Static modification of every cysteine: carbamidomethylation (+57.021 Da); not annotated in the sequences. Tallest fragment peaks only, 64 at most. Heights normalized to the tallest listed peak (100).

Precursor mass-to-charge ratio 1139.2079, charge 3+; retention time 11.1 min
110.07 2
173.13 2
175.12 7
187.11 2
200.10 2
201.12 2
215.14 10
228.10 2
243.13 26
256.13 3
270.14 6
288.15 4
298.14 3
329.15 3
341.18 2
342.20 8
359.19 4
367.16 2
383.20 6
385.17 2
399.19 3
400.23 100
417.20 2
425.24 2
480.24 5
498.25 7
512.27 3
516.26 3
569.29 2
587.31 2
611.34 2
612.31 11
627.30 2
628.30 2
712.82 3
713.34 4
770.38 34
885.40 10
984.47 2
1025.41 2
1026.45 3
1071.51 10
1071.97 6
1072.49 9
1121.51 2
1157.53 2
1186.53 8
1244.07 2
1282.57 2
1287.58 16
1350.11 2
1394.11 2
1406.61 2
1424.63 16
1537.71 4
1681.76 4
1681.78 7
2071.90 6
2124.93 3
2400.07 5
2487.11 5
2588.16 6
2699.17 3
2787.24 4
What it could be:
- LEVSSLAQTSSAVASSTDGSIHTDSVDGTPDPQR | 50%
- LEVSSLAQTSSAVASSTDGSLHTDSVDGTPDPQR | 50%
Mass alone cannot separate the I and L versions.
Precursor neutral mass: 3414.602 Da
Ions assigned (best match):
m/z 175.12: y(1)
m/z 400.23: y(3)
m/z 612.31: y(5)
m/z 770.38: y(7)
m/z 885.40: y(8)
m/z 984.47: y(9)
m/z 1071.51: y(10)
m/z 1186.53: y(11)
m/z 1287.58: y(12)
m/z 1424.63: y(13)
m/z 712.82: y(13)^2
m/z 1537.71: y(14)
m/z 1681.78: y(16)
m/z 2071.90: y(20)
m/z 1071.97: y(21)^2
m/z 1121.51: y(22)^2
m/z 2400.07: y(24)
m/z 2487.11: y(25)
m/z 1244.07: y(25)^2
m/z 2588.16: y(26)
m/z 2787.24: y(28)
m/z 243.13: b(2)
m/z 342.20: b(3)
m/z 516.26: b(5)
m/z 383.20: y(3)-17
m/z 1406.61: y(13)-18
m/z 2124.93: y(21)-18
m/z 2699.17: y(27)-17
m/z 1350.11: y(27)-17^2
m/z 498.25: b(5)-18
m/z 611.34: b(6)-18
m/z 215.14: a(2)
m/z 173.13: internal-SL-28
m/z 187.11: internal-VS
m/z 200.10: internal-AQ
m/z 201.12: internal-SL
m/z 256.13: internal-GTP
m/z 270.14: internal-SSL-18
m/z 288.15: internal-SSL
m/z 359.19: internal-SSLA
m/z 110.07: imm H

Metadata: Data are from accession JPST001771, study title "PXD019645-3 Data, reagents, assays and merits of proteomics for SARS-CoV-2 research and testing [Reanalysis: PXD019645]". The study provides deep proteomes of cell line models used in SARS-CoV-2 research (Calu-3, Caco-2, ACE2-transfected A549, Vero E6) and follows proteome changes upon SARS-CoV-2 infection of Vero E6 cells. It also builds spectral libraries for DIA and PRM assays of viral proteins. Sample conditions: material: cells. Digested with trypsin. Instrument used: Orbitrap Fusion Lumos.